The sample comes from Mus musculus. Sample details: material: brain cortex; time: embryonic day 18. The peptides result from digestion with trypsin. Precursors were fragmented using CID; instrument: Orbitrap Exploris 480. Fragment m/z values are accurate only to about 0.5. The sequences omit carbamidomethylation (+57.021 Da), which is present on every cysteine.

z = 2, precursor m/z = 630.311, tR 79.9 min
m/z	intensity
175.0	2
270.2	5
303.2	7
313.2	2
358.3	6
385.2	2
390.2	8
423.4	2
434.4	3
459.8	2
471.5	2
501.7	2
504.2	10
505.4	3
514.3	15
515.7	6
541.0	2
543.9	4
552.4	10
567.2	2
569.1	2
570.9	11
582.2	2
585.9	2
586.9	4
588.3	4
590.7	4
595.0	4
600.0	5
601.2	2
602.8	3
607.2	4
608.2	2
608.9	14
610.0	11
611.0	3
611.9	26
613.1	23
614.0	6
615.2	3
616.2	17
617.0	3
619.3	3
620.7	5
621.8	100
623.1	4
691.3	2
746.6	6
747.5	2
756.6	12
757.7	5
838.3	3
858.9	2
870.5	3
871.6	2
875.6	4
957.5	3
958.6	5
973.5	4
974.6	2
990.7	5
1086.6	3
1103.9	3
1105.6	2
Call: (+43.01)-LIDELENSQR
Probability correct: 90%
Other possibilities: -
Molecular formula: C51H86N16O21; Monoisotopic mass: 1258.6153 Da; Matched intensity: 27%; Protein's organism: Mus musculus; Neutral mass: 1258.607 Da
Ion assignments:
175.0	2	n/a
270.2	5	b2
303.2	7	y2
313.2	2	n/a
358.3	6	n/a
385.2	2	b3
390.2	8	y3
423.4	2	n/a
434.4	3	n/a
459.8	2	n/a
471.5	2	n/a
501.7	2	n/a
504.2	10	y4
505.4	3	y4 isotope
514.3	15	b4
515.7	6	n/a
541.0	2	n/a
543.9	4	n/a
552.4	10	y9 2+
567.2	2	n/a
569.1	2	n/a
570.9	11	n/a
582.2	2	n/a
585.9	2	n/a
586.9	4	n/a
588.3	4	n/a
590.7	4	n/a
595.0	4	n/a
600.0	5	n/a
601.2	2	n/a
602.8	3	n/a
607.2	4	n/a
608.2	2	n/a
608.9	14	n/a
610.0	11	n/a
611.0	3	n/a
611.9	26	n/a
613.1	23	n/a
614.0	6	n/a
615.2	3	y5-H2O
616.2	17	y5-NH3
617.0	3	n/a
619.3	3	n/a
620.7	5	n/a
621.8	100	n/a
623.1	4	n/a
691.3	2	n/a
746.6	6	n/a
747.5	2	n/a
756.6	12	b6
757.7	5	b6 isotope
838.3	3	n/a
858.9	2	n/a
870.5	3	b7
871.6	2	b7 isotope
875.6	4	y7
957.5	3	b8
958.6	5	n/a
973.5	4	y8-NH3
974.6	2	y8-NH3 isotope
990.7	5	n/a
1086.6	3	y9-NH3
1103.9	3	n/a
1105.6	2	n/a